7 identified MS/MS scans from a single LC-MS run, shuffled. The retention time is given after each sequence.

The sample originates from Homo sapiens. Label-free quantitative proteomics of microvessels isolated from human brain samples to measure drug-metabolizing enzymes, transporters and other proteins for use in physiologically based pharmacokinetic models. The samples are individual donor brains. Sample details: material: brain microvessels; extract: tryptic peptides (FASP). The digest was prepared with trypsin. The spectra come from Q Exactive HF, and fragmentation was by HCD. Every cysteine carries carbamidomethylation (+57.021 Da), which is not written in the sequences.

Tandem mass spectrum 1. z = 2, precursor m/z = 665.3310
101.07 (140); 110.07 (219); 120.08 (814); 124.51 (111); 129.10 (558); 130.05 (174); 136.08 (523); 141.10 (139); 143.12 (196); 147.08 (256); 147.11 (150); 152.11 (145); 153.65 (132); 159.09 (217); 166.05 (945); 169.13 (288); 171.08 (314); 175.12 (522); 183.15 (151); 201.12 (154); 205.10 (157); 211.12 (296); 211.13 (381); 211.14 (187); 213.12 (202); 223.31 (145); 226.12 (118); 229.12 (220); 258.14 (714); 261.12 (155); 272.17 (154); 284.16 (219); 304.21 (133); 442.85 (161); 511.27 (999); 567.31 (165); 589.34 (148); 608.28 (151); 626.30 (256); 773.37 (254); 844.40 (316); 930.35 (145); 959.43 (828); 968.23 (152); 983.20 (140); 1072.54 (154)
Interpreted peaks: 110.07 -> immonium H, 120.08 -> immonium F, 175.12 -> y(1), 258.14 -> b(3), 511.27 -> y(5), 626.30 -> y(6), 773.37 -> y(7), 844.40 -> y(8), 959.43 -> y(9)
What it could be:
1. SGLLDAFDGHAAR (99%)
tR = 80.1 min

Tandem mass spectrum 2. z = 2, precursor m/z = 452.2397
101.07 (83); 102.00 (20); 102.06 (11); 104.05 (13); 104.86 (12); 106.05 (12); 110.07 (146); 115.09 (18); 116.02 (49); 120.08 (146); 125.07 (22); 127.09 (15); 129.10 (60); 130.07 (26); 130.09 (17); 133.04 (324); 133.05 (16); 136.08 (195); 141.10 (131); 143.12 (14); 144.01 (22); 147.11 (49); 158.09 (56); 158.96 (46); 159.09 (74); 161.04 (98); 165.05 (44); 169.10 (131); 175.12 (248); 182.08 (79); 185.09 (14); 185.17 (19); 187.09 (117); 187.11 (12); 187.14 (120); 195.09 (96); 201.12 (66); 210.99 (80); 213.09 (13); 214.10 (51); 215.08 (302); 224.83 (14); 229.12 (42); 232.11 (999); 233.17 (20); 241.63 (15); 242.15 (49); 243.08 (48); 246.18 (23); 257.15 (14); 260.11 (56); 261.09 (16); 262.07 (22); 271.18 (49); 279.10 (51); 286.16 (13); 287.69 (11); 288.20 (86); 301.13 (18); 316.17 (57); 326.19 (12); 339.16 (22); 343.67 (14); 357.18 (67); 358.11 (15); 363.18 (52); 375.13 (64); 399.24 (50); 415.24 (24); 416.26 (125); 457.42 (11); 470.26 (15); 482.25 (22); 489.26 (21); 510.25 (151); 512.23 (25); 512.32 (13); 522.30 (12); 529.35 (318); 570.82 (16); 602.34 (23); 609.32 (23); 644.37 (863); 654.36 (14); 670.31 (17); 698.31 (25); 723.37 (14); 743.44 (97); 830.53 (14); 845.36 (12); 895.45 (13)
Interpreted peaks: 101.07 -> immonium Q, 133.04 -> a(1), 158.09 -> y(1)-NH3, 175.12 -> y(1), 201.12 -> internal DL-CO, 229.12 -> internal DL, 232.11 -> a(2), 242.15 -> internal LQ, 260.11 -> b(2), 271.18 -> y(2)-NH3, 288.20 -> y(2), 357.18 -> internal DLQ, 375.13 -> b(3), 399.24 -> y(3)-NH3, 416.26 -> y(3), 470.26 -> internal DLQL, 512.32 -> y(4)-NH3, 529.35 -> y(4), 644.37 -> y(5), 743.44 -> y(6)
What it could be:
1. CVDLQLR (99%)
tR = 35.1 min

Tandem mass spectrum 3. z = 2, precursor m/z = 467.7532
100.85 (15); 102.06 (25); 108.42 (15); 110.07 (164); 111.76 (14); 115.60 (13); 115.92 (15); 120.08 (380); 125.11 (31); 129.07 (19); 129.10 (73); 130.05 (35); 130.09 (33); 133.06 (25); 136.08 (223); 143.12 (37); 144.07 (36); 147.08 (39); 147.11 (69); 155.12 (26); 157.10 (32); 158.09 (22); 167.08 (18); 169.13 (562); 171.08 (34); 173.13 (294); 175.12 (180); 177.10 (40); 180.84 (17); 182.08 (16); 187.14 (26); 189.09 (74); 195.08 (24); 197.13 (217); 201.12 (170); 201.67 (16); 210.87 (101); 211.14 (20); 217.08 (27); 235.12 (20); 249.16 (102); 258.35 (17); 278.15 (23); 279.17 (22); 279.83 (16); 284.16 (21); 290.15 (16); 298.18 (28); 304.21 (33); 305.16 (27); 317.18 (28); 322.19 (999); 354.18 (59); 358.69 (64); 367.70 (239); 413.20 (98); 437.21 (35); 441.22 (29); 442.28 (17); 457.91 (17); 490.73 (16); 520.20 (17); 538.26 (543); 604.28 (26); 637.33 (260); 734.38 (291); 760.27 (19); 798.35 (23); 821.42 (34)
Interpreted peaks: 120.08 -> immonium F, 158.09 -> y(1)-NH3, 169.13 -> internal PV-CO, 173.13 -> a(2), 175.12 -> y(1), 189.09 -> internal TD-CO, 197.13 -> internal PV, 201.12 -> b(2), 217.08 -> internal TD, 284.16 -> internal SPV, 298.18 -> b(3), 305.16 -> y(2)-NH3, 322.19 -> y(2), 358.69 -> y(6)-H2O²⁺, 367.70 -> y(6)²⁺, 413.20 -> internal PVTD, 437.21 -> y(3), 538.26 -> y(4), 637.33 -> y(5), 734.38 -> y(6), 821.42 -> y(7)
What it could be:
1. LSPVTDFR (99%)
tR = 42.5 min

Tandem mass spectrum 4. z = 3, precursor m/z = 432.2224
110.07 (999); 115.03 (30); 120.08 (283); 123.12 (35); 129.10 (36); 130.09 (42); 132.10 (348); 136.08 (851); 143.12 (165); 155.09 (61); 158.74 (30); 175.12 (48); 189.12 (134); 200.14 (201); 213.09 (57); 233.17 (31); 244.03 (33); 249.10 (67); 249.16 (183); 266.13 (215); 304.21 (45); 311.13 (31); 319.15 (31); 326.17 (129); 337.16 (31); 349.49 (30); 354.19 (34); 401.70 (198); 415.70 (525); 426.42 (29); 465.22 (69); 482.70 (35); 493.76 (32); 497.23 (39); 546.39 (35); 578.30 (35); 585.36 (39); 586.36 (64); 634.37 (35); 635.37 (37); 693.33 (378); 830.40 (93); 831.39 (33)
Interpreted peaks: 110.07 -> immonium H, 132.10 -> y(1), 136.08 -> immonium Y, 189.12 -> y(2), 249.10 -> b(2)-NH3, 266.13 -> b(2), 319.15 -> b(3)-H2O, 337.16 -> b(3), 415.70 -> b(7)²⁺, 465.22 -> b(4), 497.23 -> b(8)²⁺, 578.30 -> b(5), 693.33 -> b(6), 830.40 -> b(7)
What it could be:
1. HQAQIDHYLGL (99%)
tR = 66.0 min

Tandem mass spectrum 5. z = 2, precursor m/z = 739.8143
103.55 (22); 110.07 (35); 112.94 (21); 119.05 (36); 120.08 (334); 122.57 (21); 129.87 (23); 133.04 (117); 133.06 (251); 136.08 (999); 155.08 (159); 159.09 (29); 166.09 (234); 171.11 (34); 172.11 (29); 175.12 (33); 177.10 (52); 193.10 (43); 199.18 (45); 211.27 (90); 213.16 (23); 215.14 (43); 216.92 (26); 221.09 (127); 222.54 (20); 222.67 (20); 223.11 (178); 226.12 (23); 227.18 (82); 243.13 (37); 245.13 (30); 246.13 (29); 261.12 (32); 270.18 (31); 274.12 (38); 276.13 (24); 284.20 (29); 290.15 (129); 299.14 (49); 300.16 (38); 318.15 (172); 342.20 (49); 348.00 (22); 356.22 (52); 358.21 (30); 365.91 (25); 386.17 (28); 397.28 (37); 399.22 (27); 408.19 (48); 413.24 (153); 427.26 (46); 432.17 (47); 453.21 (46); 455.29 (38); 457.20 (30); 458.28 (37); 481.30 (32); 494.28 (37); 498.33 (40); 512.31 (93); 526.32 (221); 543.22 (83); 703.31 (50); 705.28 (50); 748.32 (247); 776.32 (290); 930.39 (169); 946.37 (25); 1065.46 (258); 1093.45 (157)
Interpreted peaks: 120.08 -> immonium F, 133.04 -> immonium C(cam), 136.08 -> immonium Y, 155.08 -> internal PG, 166.09 -> y(1), 193.10 -> internal GY-CO, 221.09 -> internal GY, 223.11 -> y(2), 226.12 -> internal APG, 246.13 -> internal LC-CO, 274.12 -> internal LC, 318.15 -> internal PGY, 386.17 -> y(3), 432.17 -> b(3), 703.31 -> y(6), 705.28 -> b(5), 748.32 -> a(6), 776.32 -> b(6), 930.39 -> b(8), 1065.46 -> a(9), 1093.45 -> b(9)
What it could be:
1. RCDLCAPGYYGF (99%)
tR = 106.6 min

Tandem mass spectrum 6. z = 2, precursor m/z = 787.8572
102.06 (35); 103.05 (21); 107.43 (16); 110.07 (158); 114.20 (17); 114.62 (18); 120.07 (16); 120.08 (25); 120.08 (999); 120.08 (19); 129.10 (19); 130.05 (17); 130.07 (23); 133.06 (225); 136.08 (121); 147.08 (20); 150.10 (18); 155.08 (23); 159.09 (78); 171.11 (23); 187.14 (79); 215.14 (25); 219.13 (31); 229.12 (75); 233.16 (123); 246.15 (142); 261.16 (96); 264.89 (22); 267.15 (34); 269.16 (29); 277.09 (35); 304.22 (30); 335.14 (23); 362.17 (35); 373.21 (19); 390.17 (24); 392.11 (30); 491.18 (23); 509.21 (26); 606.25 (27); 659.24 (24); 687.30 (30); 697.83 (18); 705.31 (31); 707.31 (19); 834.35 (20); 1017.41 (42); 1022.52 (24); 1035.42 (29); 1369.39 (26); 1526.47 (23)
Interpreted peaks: 102.06 -> immonium E, 120.08 -> immonium F, 133.06 -> y(1), 187.14 -> a(2), 215.14 -> b(2), 229.12 -> y(2)-NH3, 233.16 -> internal FL-CO, 246.15 -> y(2), 261.16 -> internal FL, 277.09 -> internal M[+15.9949]E, 362.17 -> b(3), 390.17 -> internal LM[+15.9949]E, 392.11 -> internal M[+15.9949]ED, 491.18 -> internal M[+15.9949]EDV, 606.25 -> b(5), 687.30 -> b(6)-H2O, 705.31 -> b(6), 834.35 -> b(7), 1017.41 -> b(9)-H2O, 1035.42 -> b(9)
What it could be:
1. TLM[+15.9949]EDVENSFFLN (99%)
tR = 160.1 min

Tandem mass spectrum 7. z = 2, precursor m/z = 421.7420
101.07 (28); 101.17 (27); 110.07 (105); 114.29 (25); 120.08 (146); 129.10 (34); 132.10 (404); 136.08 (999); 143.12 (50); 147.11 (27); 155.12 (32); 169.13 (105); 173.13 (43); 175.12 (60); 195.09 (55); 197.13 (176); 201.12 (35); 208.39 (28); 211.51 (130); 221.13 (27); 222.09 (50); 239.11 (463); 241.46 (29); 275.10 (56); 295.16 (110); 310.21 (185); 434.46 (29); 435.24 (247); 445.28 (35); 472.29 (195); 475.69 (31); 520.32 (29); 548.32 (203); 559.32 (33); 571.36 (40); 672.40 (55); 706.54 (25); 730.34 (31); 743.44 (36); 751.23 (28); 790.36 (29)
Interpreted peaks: 110.07 -> immonium H, 132.10 -> y(1), 136.08 -> immonium Y, 169.13 -> internal PV-CO, 197.13 -> internal PV, 239.11 -> b(2), 295.16 -> y(2), 310.21 -> internal PVL, 435.24 -> b(4), 520.32 -> a(5), 548.32 -> b(5)
What it could be:
1. THPVLYL (90%)
tR = 58.9 min